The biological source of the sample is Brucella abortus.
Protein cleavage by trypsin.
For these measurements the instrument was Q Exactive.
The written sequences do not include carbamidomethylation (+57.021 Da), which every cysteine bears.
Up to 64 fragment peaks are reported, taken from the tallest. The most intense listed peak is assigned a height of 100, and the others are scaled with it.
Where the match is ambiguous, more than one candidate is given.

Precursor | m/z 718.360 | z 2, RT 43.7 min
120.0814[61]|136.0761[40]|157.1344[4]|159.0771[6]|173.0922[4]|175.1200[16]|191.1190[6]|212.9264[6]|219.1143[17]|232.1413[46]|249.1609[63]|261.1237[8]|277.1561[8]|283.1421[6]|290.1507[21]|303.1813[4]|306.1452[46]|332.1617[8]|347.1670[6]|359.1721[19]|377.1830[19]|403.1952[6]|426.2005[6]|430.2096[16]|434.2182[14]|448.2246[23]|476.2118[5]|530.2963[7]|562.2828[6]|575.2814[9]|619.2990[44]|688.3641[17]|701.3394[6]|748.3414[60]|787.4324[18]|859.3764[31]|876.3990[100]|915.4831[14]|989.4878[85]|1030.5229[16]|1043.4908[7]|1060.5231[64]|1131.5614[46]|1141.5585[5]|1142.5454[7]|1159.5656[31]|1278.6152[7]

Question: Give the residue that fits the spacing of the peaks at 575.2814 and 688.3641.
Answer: Peak-to-peak difference 113.0827; matches leucine or isoleucine (L/I), residue mass 113.0841.

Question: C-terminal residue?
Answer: Arginine, R.

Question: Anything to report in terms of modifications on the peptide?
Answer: Modified: yes (deamidation on N11).

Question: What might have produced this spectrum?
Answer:
* YIEDGAVLVEN[+0.9840]GR 99%

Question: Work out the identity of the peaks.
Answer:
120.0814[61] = ?|136.0761[40] = imm. Y|157.1344[4] = ?|159.0771[6] = ?|173.0922[4] = ?|175.1200[16] = y1|191.1190[6] = ?|212.9264[6] = ?|219.1143[17] = ?|232.1413[46] = y2|249.1609[63] = a2|261.1237[8] = ?|277.1561[8] = b2|283.1421[6] = ?|290.1507[21] = ?|303.1813[4] = ?|306.1452[46] = ?|332.1617[8] = ?|347.1670[6] = y3|359.1721[19] = ?|377.1830[19] = ?|403.1952[6] = ?|426.2005[6] = ?|430.2096[16] = ?|434.2182[14] = ?|448.2246[23] = ?|476.2118[5] = y4|530.2963[7] = ?|562.2828[6] = ?|575.2814[9] = y5|619.2990[44] = ?|688.3641[17] = y6|701.3394[6] = ?|748.3414[60] = ?|787.4324[18] = y7|859.3764[31] = ?|876.3990[100] = ?|915.4831[14] = y9|989.4878[85] = ?|1030.5229[16] = y10|1043.4908[7] = ?|1060.5231[64] = ?|1131.5614[46] = ?|1141.5585[5] = y11-H2O|1142.5454[7] = y11-NH3|1159.5656[31] = y11|1278.6152[7] = ?

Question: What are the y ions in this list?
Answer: y1, y2, y3, y4, y5, y6, y7, y9, y10 and y11.

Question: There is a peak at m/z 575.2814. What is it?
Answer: m/z 575.2814 represents y5, namely the last 5 residues (VENGR), charge 1+.

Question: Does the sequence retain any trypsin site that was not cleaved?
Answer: Count: 0.

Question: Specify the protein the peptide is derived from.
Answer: Guanine deaminase (BruAb1_0380, Q57F06), residues 28 to 40.